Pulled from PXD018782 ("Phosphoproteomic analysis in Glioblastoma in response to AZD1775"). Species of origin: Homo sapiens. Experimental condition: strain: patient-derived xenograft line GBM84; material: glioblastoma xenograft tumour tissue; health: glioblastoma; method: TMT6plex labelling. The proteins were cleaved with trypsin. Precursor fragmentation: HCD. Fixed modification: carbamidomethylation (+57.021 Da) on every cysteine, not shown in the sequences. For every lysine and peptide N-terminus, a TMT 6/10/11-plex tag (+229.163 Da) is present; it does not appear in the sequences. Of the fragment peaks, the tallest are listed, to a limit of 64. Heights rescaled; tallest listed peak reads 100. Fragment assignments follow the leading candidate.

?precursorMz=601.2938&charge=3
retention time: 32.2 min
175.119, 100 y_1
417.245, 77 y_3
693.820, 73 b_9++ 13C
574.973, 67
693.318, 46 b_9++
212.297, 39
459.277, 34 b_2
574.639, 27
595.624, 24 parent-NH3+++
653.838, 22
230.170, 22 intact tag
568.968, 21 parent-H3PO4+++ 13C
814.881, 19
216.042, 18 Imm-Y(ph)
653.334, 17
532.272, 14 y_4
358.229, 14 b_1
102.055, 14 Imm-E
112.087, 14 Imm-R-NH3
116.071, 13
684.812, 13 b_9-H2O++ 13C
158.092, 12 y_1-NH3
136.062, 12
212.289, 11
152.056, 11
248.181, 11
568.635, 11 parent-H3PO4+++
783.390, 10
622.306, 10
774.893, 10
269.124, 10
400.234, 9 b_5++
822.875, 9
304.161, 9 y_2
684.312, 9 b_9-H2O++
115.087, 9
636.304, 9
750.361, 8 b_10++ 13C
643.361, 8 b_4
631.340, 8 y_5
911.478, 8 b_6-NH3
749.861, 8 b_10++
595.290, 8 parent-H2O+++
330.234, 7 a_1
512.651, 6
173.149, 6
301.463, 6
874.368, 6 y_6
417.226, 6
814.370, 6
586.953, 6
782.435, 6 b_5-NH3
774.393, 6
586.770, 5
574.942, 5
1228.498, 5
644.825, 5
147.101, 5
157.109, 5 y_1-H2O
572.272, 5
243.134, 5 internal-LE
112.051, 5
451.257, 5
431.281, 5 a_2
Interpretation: QTPSREY(ph)VDLER, 99%
Mods: phosphorylation on Y7
Theoretical neutral mass: 1800.8610 Da
Mass error: -0.8 ppm
Share of listed intensity explained: 61%
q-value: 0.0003
From protein: Core-binding factor subunit beta (CBFB, Q13951)
Taxon: Homo sapiens
Observed mass: 1800.860 Da
Residues the ladder does not order: P3-S4